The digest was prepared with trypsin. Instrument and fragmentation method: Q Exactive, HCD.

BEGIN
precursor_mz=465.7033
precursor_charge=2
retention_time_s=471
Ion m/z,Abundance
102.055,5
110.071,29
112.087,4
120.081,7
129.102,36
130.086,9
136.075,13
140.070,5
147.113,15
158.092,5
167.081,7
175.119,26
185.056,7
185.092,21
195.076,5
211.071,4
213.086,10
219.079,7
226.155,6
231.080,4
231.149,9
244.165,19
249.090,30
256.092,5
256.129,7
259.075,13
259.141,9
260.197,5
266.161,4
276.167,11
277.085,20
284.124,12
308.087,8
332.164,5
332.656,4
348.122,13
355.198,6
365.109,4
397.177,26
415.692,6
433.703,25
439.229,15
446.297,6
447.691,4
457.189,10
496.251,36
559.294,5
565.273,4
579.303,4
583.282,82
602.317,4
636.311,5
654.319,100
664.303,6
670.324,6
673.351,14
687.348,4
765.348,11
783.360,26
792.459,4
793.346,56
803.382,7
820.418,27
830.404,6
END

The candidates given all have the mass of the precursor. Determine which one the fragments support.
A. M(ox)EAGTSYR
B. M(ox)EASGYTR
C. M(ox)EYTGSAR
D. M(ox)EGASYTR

M(ox)EASGYTR, choice B.

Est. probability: 99%
Fragment ions: 102.06: Imm-E, 112.09: Imm-R-NH3, 136.08: Imm-Y, 158.09: y1-NH3, 175.12: y1, 213.09: b2-CH4SO, 249.09: a2, 259.08: b2-H2O, 259.14: y2-NH3, 276.17: y2, 277.09: b2, 284.12: b3-CH4SO, 348.12: b3, 433.70: precursor-CH4SO^2, 439.23: y3, 457.19: precursor-NH3^2, 496.25: y4, 565.27: y5-H2O, 583.28: y5, 636.31: y6-H2O, 654.32: y6, 765.35: y7-H2O, 783.36: y7